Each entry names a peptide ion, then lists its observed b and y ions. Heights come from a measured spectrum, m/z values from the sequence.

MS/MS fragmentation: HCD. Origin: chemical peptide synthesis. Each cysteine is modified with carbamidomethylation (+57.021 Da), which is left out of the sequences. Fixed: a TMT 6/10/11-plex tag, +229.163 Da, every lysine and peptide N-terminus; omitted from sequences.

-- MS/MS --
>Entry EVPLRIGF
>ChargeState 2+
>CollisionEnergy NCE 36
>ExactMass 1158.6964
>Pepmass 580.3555
M/Z	I(rel) [%]	Annotation
166.0863	32	y(1)
223.1077	19	y(2)
336.1918	3	y(3)
359.2128	53	b(1)
412.7632	49	b(5)^2
458.2812	100	b(2)
469.3052	4	b(6)^2
492.2929	6	y(4)
497.8160	11	b(7)^2
605.3770	3	y(5)
668.4180	29	b(4)
702.4297	60	y(6)
801.4981	66	y(7)

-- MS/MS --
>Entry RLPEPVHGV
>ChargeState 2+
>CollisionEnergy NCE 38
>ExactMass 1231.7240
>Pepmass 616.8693
M/Z	I(rel) [%]	Annotation
118.0863	2	y(1)
175.1077	2	y(2)
312.1666	100	y(3)
363.2290	28	b(4)^2
386.2713	21	b(1)
411.7554	43	b(5)^2
461.2896	35	b(6)^2
499.3554	8	b(2)
508.2878	17	y(5)
529.8190	78	b(7)^2
558.3298	29	b(8)^2
725.4507	39	b(4)
734.3832	4	y(7)
822.5035	9	b(5)
921.5719	64	b(6)
1058.6309	3	b(7)

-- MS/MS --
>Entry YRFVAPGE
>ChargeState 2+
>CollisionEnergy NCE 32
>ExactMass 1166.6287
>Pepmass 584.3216
M/Z	I(rel) [%]	Annotation
205.0819	2	y(2)
302.1347	26	y(3)
373.1718	5	y(4)
393.2336	84	b(1)
433.7579	6	b(5)^2
482.2843	4	b(6)^2
510.7950	3	b(7)^2
775.4097	100	y(7)
795.4715	3	b(4)
866.5086	12	b(5)

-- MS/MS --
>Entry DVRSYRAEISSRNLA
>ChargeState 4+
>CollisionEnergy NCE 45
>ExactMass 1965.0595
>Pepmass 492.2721
M/Z	I(rel) [%]	Annotation
203.1390	2	y(2)
300.6870	4	b(3)^2
336.1926	2	b(6)^3
344.2030	4	b(4)^2
345.1971	100	b(1)
402.8858	4	b(8)^3
425.7346	2	b(5)^2
444.2656	5	b(2)
473.2831	2	y(4)
498.6018	2	b(11)^3
508.2744	1	y(13)^3
541.2971	13	y(14)^3
560.3151	9	y(5)
603.8251	1	b(8)^2
640.3413	2	y(11)^2
647.3471	20	y(6)
683.8573	6	y(12)^2
747.3991	2	b(11)^2
760.4312	6	y(7)
889.4738	3	y(8)
960.5109	2	y(9)

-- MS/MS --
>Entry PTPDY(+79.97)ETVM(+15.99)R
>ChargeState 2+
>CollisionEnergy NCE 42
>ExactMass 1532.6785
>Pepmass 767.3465
M/Z	I(rel) [%]	Annotation
175.1190	100	y(1)
322.1544	4	y(2)
327.2230	6	b(1)
421.2228	2	y(3)
428.2707	90	b(2)
505.1884	1	y(7)^2
525.3234	2	b(3)
640.3503	62	b(4)
883.3800	16	b(5)
1012.4226	12	b(6)
1113.4703	6	b(7)
1212.5387	3	b(8)

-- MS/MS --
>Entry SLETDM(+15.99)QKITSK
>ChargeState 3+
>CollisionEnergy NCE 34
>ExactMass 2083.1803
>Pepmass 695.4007
M/Z	I(rel) [%]	Annotation
317.2022	36	b(1)
376.2757	26	y(1)
430.2863	21	b(2)
463.3078	36	y(2)
517.8524	27	y(5)^2
559.3289	33	b(3)
564.3555	67	y(3)
581.8817	24	y(6)^2
655.3994	100	y(7)^2
660.3766	17	b(4)
677.4395	41	y(4)
704.3813	33	b(8)^2
712.9128	5	y(8)^2
760.9233	15	b(9)^2
763.4366	14	y(9)^2
775.4035	98	b(5)
811.4472	9	b(10)^2
827.9579	6	y(10)^2
854.9632	5	b(11)^2
884.4999	6	y(11)^2

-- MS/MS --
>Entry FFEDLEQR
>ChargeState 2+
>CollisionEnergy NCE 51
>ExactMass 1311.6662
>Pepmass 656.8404
M/Z	I(rel) [%]	Annotation
175.1190	100	y(1)
303.1775	73	y(2)
377.2386	77	b(1)
432.2201	6	y(3)
524.3070	38	b(2)
545.3042	29	y(4)
653.3496	32	b(3)
660.3311	5	y(5)
768.3766	85	b(4)
789.3737	1	y(6)
881.4606	2	b(5)
936.4421	1	y(7)

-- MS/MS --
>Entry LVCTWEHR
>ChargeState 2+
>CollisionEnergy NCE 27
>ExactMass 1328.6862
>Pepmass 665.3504
M/Z	I(rel) [%]	Annotation
175.1190	49	y(1)
312.1779	100	y(2)
343.2543	25	b(1)
441.2205	3	y(3)
442.3227	14	b(2)
578.2946	6	b(7)^2
602.3533	6	b(3)
627.2997	2	y(4)
703.4010	6	b(4)
728.3475	5	y(5)
888.3781	11	y(6)
889.4803	5	b(5)
987.4465	19	y(7)
1018.5229	55	b(6)
1155.5818	20	b(7)

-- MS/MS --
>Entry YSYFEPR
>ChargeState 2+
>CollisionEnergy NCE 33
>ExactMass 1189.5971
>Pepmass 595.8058
M/Z	I(rel) [%]	Annotation
175.1190	12	y(1)
272.1717	100	y(2)
393.2336	5	b(1)
480.2656	3	b(2)
643.3289	4	b(3)
790.3973	5	b(4)
798.3781	2	y(6)
919.4399	14	b(5)

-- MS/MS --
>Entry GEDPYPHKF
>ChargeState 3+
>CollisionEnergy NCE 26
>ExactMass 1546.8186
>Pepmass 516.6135
M/Z	I(rel) [%]	Annotation
330.7052	5	y(3)^2
379.2315	61	y(4)^2
416.2343	1	b(2)
460.7632	3	y(5)^2
509.2896	68	y(6)^2
513.2481	3	b(7)^2
523.3442	14	y(2)
531.2612	100	b(3)
628.3140	10	b(4)
660.4031	9	y(3)
757.4558	26	y(4)
791.3773	22	b(5)

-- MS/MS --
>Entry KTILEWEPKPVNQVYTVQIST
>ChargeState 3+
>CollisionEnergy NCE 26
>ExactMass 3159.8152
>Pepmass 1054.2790
M/Z	I(rel) [%]	Annotation
207.0975	13	y(2)
320.1816	13	y(3)
448.2402	39	y(4)
457.8256	3	b(4)^2
522.3469	10	b(5)^2
547.3086	6	y(5)
615.3865	13	b(6)^2
648.3563	3	y(6)
679.9078	68	b(7)^2
811.4196	10	y(7)
902.0143	6	y(14)^2
907.0632	100	b(9)^2
1005.1238	19	b(11)^2
1043.6865	6	b(5)
1062.1453	13	b(12)^2
1126.1746	23	b(13)^2
1175.7087	68	b(14)^2
1257.2404	48	b(15)^2
1307.7643	39	b(16)^2
1357.2985	52	b(17)^2
1358.8083	13	b(7)
1421.3278	26	b(18)^2

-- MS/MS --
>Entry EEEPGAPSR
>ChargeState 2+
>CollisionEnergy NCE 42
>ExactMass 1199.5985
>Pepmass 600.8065
M/Z	I(rel) [%]	Annotation
175.1190	39	y(1)
262.1510	2	y(2)
359.2037	40	y(3)
430.2408	6	y(4)
487.2623	4	y(5)
488.2554	41	b(2)
584.3151	100	y(6)
617.2980	64	b(3)
713.3577	15	y(7)
714.3508	9	b(4)
771.3722	41	b(5)
842.4003	55	y(8)

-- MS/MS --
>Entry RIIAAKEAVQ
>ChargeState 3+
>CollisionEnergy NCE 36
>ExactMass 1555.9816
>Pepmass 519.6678
M/Z	I(rel) [%]	Annotation
147.0764	69	y(1)
193.6393	5	b(1)^2
246.1448	11	y(2)
250.1813	2	b(2)^2
306.7234	3	b(3)^2
342.2419	3	b(4)^2
377.7605	2	b(5)^2
386.2713	5	b(1)
556.3894	11	b(6)^2
620.9107	54	b(7)^2
656.4293	100	b(8)^2
705.9635	45	b(9)^2
754.5137	2	b(5)
803.4824	2	y(5)
874.5195	2	y(6)
945.5566	2	y(7)

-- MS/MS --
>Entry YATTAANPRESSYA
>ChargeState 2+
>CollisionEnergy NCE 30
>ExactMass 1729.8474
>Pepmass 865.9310
M/Z	I(rel) [%]	Annotation
253.1183	9	y(2)
393.2336	80	b(1)
464.2707	64	b(2)
565.3184	42	b(3)
588.3221	32	b(9)^2
652.8434	18	b(10)^2
666.3660	24	b(4)
696.3595	11	b(11)^2
737.4031	25	b(5)
739.8755	27	b(12)^2
808.4402	45	b(6)
809.3788	41	y(7)
821.4072	73	b(13)^2
922.4832	100	b(7)
994.4589	21	y(9)
1065.4960	25	y(10)
1166.5437	40	y(11)
1267.5913	52	y(12)
1338.6284	68	y(13)